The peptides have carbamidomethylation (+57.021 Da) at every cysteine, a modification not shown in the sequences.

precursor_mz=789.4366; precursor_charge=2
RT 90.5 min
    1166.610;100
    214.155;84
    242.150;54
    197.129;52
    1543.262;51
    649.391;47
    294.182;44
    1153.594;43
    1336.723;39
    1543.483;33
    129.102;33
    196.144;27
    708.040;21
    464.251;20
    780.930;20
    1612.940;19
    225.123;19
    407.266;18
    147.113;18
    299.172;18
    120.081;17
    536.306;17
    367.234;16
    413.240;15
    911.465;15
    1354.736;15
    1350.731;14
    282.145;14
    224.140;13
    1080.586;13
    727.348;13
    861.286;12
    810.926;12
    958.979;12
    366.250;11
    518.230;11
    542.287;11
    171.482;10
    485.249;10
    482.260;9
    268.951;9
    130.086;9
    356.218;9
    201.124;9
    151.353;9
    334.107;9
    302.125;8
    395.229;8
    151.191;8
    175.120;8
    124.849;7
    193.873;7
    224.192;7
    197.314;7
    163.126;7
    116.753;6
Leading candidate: QLGLSMDALLEIFK (prob. 99%)
PTMs: none | Elemental formula: C72H120N16O21S | Mass error: +3.3 ppm | Explained intensity: 60% | Backbone bonds with an ion: 8 of 13 | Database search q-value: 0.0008 | Protein match: Basic membrane protein (tpn39b, A0A0B7GTT8) | Location: 255-268 | Measured neutral mass: 1576.859 Da
Fragment matches:
120.081 imm. F
129.102 y1-H2O+
130.086 y1-NH3+
147.113 y1+
201.124 internal LS
214.155 a2+
224.140 b2-H2O+
225.123 b2-NH3+
242.150 b2+
282.145 b3-NH3+
294.182 y2+
299.172 b3+
334.107 internal SMD
356.218 internal LLE
395.229 b4-NH3+
407.266 y3+
413.240 internal DALL
482.260 b5-NH3+
536.306 y4+
649.391 y5+
727.348 b7-H2O+
780.930 p-NH3++
911.465 b9-H2O+
1153.594 b11-H2O+
1166.610 y10+
1336.723 y12+

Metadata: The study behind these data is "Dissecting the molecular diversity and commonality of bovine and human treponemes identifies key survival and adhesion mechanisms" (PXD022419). The sample: organism: Treponema phagedenis; material: cell pellet. The proteins were cleaved with trypsin. Instrument = Q Exactive.